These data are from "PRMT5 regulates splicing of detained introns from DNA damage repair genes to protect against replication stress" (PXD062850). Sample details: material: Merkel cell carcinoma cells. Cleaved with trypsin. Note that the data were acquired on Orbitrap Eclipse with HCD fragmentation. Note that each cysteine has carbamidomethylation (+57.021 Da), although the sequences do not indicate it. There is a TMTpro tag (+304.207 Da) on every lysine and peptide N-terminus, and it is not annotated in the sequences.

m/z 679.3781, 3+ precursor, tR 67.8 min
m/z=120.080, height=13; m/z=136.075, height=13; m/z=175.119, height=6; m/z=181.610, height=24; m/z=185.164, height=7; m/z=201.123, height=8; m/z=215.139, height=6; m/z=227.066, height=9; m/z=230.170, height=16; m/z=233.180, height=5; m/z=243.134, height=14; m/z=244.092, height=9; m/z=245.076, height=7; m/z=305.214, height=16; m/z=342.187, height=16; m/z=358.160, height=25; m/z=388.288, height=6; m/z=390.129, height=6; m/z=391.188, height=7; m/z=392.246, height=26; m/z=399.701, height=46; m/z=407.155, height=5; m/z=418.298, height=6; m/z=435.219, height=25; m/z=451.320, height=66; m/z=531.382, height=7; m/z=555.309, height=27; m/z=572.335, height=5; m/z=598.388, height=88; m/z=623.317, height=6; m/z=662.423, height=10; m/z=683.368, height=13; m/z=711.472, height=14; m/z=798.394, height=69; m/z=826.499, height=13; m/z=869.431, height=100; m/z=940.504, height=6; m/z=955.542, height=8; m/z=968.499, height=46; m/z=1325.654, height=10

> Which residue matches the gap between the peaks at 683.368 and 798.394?
The separation is 115.026, consistent with aspartate (D) at residue mass 115.027.

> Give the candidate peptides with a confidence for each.
SYQDAVLEDIFK
How sure: 99%

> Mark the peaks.
120.080: immonium F, 136.075: immonium Y, 215.139: int. LE-CO, 227.066: int. ED-H2O, 243.134: int. LE, 244.092: int. QD, 245.076: int. ED, 305.214: tag ion, 358.160: int. LED, 392.246: b1, 407.155: int. YQD, 451.320: y1, 555.309: b2, 598.388: y2, 683.368: b3, 711.472: y3, 798.394: b4, 826.499: y4, 869.431: b5, 940.504: a6, 955.542: y5, 968.499: b6, 1325.654: b9

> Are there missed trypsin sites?
It has none.

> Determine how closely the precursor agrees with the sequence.
Theoretical m/z = 679.3780, thus error = +0.1 ppm.

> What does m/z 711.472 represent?
mz=711.472; ion=y3; description=the last 3 residues (IFK), charge 1+